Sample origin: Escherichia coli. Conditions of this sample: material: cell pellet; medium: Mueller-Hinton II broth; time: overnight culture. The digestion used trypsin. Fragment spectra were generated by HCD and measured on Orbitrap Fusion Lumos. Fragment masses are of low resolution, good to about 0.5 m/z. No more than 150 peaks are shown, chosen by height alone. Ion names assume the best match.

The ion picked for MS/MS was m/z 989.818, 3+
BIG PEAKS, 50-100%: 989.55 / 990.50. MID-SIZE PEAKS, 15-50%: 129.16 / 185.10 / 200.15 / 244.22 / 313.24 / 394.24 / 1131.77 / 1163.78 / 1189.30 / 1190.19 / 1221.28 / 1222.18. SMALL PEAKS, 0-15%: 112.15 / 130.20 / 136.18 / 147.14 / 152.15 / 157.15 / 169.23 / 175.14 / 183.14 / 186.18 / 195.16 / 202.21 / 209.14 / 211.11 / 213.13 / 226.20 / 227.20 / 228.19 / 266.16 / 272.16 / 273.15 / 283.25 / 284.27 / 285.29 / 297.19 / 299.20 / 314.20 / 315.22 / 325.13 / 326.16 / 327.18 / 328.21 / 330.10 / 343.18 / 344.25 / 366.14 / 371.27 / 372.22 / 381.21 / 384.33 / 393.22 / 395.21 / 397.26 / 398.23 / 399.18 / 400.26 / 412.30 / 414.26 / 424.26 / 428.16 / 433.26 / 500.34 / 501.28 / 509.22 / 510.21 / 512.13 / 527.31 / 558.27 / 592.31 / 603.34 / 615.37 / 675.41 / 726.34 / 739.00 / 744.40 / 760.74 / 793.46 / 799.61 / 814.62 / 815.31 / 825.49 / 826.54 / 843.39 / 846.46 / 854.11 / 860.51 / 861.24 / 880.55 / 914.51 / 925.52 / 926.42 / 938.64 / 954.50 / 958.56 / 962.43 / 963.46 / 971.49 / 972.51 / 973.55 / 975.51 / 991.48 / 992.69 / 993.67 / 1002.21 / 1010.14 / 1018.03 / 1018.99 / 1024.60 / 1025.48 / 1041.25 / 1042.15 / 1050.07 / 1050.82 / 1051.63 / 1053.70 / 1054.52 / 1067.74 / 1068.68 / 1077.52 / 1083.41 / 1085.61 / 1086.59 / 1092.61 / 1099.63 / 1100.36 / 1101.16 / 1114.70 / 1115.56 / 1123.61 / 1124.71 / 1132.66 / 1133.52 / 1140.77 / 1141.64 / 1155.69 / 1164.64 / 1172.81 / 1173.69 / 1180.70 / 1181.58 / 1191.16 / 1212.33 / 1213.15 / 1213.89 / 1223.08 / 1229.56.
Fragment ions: a2 or b3^2 (157.15), b2 (185.10), y2 (244.22), b3 (313.24), y3-H2O (325.13), y3 (343.18), b4-H2O (394.24), y4 (400.26), b4 (412.30), y5 (501.28), b5 (527.31), y6 (615.37), y7 (744.40), y16^2 (925.52), y18^2 (1024.60), y21^2 (1172.81), y22^2 (1221.28), y11 (1229.56)
Proposed peptide: LAQVDPPAQPTM[+15.9949]ETQDRVETENTGVKP
Estimated confidence: near certain, 99%
Mods: oxidation on M12; Intensity explained: 17%; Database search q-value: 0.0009; Organism: Escherichia coli; Order taken from the database: L1-A2, P7-Q9, P10-T11, M12-D16, R17-T20, K26-P27